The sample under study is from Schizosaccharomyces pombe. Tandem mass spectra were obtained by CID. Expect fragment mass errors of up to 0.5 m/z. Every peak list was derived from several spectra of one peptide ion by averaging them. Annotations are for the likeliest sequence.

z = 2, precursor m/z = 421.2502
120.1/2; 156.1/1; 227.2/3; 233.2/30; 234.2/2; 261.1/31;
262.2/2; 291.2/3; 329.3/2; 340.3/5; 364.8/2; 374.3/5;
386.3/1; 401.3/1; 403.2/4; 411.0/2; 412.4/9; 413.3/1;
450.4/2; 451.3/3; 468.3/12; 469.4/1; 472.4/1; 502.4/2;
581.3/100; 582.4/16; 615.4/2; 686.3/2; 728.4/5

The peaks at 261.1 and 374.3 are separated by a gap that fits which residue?
The peaks are 113.2 apart, matching leucine or isoleucine (L/I) with residue mass 113.1.

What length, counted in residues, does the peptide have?
Its length is 7 residues.

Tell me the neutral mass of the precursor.
Neutral mass: 840.486 Da; formula: (m/z − 1.00728) × 2.

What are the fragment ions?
{"y1": 156.1, "y2": 227.2, "a2": 233.2, "b2": 261.1, "y5^2": 291.2, "y3": 340.3, "b3": 374.3, "precursor-H2O^2": 412.4, "y4-H2O": 450.4, "y4-NH3": 451.3, "y4": 468.3, "y4+i": 469.4, "b4": 502.4, "y5": 581.3, "y5+i": 582.4, "y6": 728.4}

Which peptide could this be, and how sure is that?
LFLQLAH - high, 99%

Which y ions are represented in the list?
y1, y2, y3, y4, y5 and y6.

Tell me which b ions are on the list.
b2, b3 and b4.

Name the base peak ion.
For m/z 581.3, the assignment is y5: the last 5 residues (LQLAH), charge 1+.